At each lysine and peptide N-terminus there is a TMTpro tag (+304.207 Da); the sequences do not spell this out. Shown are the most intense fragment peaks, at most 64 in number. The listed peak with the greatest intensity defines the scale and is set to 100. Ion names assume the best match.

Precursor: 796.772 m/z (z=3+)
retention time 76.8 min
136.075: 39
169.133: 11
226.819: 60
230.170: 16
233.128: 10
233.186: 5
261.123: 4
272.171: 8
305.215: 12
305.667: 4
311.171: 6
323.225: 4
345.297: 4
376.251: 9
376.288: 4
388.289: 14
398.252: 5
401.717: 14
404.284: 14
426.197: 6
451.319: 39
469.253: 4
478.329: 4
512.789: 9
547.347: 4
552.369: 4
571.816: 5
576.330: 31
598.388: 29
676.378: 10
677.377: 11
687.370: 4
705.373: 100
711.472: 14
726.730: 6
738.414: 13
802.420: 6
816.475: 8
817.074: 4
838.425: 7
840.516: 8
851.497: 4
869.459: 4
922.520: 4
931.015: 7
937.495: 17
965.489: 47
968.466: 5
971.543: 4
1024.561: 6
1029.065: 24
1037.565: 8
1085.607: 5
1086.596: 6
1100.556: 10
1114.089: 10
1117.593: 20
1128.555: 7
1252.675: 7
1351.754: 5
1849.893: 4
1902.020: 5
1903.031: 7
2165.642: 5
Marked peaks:
136.075 imm(Y)
305.215 cleaved tag
376.251 b1
398.252 y4^2+
451.319 y1
512.789 y6^2+
676.378 y9^2+
738.414 b5
851.497 b6
922.520 b7
1024.561 y6
1037.565 b8
1252.675 y8
1351.754 y9
Best hit: AAYGALADVLDNDTSRK
Chance of being right: 0.99
Modified residues: only the fixed ones
Molecular formula: C91[13C]14H172N24[15N]4O34
Calculated monoisotopic mass: 2387.2942 Da
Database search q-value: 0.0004
Neutral mass: 2387.294 Da
Residues the ladder does not order: A2-A5, L10-D11, N12-D13, T14-R16
Probable co-eluting peptide: VGDEPYYPVNDNKNMELFK, charge 4, m/z 796.92; its peaks: b3 576.330, y2 598.388, b4 705.373, y3 711.472, y4 840.516, b6 965.489, b7 1128.555

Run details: Proteins were digested with trypsin. Source instrument: Orbitrap Fusion Lumos.